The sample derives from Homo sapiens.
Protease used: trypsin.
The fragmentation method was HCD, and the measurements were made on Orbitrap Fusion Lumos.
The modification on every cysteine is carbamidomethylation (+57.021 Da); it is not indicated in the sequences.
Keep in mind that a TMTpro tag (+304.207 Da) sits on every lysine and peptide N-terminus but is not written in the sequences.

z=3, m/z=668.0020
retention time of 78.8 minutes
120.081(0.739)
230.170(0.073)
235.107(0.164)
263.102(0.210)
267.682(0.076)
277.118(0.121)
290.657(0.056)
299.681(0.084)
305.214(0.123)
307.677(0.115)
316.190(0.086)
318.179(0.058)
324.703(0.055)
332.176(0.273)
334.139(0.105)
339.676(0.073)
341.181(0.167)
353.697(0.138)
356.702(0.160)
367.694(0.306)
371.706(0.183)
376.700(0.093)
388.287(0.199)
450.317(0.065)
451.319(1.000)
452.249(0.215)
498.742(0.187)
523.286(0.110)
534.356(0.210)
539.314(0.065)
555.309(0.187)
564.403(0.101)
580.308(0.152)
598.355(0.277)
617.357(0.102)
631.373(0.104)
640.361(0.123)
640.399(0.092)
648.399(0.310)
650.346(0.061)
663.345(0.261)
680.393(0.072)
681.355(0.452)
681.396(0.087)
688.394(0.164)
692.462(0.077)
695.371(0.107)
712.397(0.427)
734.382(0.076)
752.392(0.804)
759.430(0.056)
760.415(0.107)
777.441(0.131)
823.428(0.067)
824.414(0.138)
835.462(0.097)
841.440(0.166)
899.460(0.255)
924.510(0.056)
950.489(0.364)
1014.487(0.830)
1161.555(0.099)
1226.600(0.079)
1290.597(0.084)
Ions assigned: [(451.319, "y1 +K"), (598.355, "y2 +M[Oxidation]"), (299.681, "y2²⁺"), (712.397, "y3 +N"), (356.702, "y3²⁺"), (841.440, "y4 +E"), (452.249, "b1 +M[Oxidation]"), (523.286, "b2 +A"), (580.308, "b3 +G"), (681.355, "b4 +T"), (752.392, "b5 +A"), (899.460, "b6 +F"), (1014.487, "b7 +D"), (1161.555, "b8 +F"), (1290.597, "b9 +E"), (534.356, "y2-CH4SO"), (267.682, "y2-CH4SO²⁺"), (648.399, "y3-CH4SO"), (695.371, "y3-NH3"), (324.703, "y3-CH4SO²⁺"), (777.441, "y4-CH4SO"), (823.428, "y4-H2O"), (824.414, "y4-NH3"), (924.510, "y5-CH4SO"), (617.357, "b4-CH4SO"), (663.345, "b4-H2O"), (688.394, "b5-CH4SO"), (734.382, "b5-H2O"), (835.462, "b6-CH4SO"), (950.489, "b7-CH4SO"), (1226.600, "b9-CH4SO"), (235.107, "FD-CO internal"), (263.102, "FD internal"), (277.118, "FE internal"), (334.139, "AFD internal"), (120.081, "imm F"), (305.214, "whole tag")]
Interpretation: M[Oxidation]AGTAFDFENM[Oxidation]K
Match confidence: 0.99
Competing matches: none close
Modifications: oxidation on M1 and oxidation on M11; Precursor mass error: +0.4 ppm; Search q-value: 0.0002; Protein match: Rab GDP dissociation inhibitor alpha (GDI1, P31150); Protein's organism: Homo sapiens; Residues the ladder does not order: none